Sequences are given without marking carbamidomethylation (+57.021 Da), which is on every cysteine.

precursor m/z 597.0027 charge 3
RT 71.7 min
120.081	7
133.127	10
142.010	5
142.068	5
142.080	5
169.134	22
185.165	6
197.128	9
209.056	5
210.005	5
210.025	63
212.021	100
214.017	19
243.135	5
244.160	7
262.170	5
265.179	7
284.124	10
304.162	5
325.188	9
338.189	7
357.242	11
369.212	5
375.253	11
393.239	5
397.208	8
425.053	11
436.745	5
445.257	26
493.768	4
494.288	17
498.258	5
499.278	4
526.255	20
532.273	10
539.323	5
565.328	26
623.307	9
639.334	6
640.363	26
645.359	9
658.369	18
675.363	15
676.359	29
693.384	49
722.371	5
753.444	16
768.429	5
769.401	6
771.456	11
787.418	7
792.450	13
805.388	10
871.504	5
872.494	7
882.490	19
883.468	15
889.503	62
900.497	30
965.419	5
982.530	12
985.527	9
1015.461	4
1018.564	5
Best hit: EK[Label:2H(4)]LPGELEPVQATQNK[Label:2H(4)] (prob. 99%)
Elemental formula: C77H121[2H]8N21O27
Calculated monoisotopic mass: 1787.9869 Da
Precursor mass error: -0.3 ppm
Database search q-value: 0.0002
Organism: Homo sapiens
Observed mass: 1787.986 Da
What each peak is:
- y(1)-18, 133.127
- int(PV-28), 169.134
- int(PV), 197.128
- int(EL), 243.135
- b(2)-18, 244.160
- b(2), 262.170
- y(2), 265.179
- int(PGE), 284.124
- int(PVQ), 325.188
- y(6)-18^2+, 338.189
- b(3)-18, 357.242
- b(3), 375.253
- y(3), 393.239
- int(LPGE), 397.208
- y(8)-17^2+, 436.745
- y(8)^2+, 445.257
- y(4), 494.288
- b(9)^2+, 499.278
- y(5), 565.328
- int(PGELEP), 623.307
- b(6)-18, 640.363
- b(6), 658.369
- y(6)-18, 675.363
- y(6)-17, 676.359
- y(6), 693.384
- b(7)-18, 753.444
- b(7), 771.456
- y(7), 792.450
- y(8)-18, 871.504
- b(8)-18, 882.490
- b(8)-17, 883.468
- y(8), 889.503
- b(8), 900.497

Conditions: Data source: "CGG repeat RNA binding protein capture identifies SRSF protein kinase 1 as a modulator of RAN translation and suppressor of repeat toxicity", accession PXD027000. The origin of the sample is Homo sapiens. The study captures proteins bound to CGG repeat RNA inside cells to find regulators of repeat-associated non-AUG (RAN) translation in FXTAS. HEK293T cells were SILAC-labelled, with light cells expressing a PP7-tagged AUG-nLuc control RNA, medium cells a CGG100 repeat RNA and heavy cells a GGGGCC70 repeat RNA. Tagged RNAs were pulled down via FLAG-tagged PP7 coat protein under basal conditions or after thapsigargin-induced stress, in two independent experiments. Triplex SILAC HEK293T, PP7-tagged RNA baits captured with PCP-3xFLAG on M2 FLAG beads; on-bead DTT reduction and trypsin digestion; 50 cm PepMap C18 nano-LC, 180 min gradient; Orbitrap Fusion. Sample details: strain: HEK293T; material: cells; extract: FLAG pull-down of PP7-tagged RNA. Digested with trypsin. How were the spectra acquired? On Orbitrap Fusion, using HCD.